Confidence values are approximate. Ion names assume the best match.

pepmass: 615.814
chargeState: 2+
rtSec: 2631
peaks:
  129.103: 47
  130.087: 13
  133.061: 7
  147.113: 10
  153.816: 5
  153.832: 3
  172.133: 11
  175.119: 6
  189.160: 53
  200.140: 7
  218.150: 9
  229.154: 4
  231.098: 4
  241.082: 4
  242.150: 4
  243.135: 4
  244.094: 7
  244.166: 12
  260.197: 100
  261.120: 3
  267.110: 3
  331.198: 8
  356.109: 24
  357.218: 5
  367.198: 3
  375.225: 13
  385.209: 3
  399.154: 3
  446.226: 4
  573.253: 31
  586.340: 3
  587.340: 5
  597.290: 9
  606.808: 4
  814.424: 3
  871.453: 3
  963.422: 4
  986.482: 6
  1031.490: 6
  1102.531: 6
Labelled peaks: 147.113 y1 +K, 244.166 y2 +P, 331.198 y3 +S, 446.226 y4 +D, 1031.490 y9, 1102.531 y10 +A, 200.140 b2 +KA, 129.103 y1-H2O, 130.087 y1-NH3, 385.209 y7-H2O^2+, 606.808 prec-H2O^2+
Proposed peptide: KAEDVLEDSPK (prob. 0.99)
Monoisotopic mass: 1229.6139 Da | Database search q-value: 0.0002 | Neutral mass: 1229.613 Da | Residues whose order the peaks leave open: E3-E7

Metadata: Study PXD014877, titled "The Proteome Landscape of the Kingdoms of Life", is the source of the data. Conditions of this sample: organism: Gallus gallus; fraction: high-pH fraction 7. Cleaved with trypsin. Instrument and fragmentation method: Q Exactive, HCD.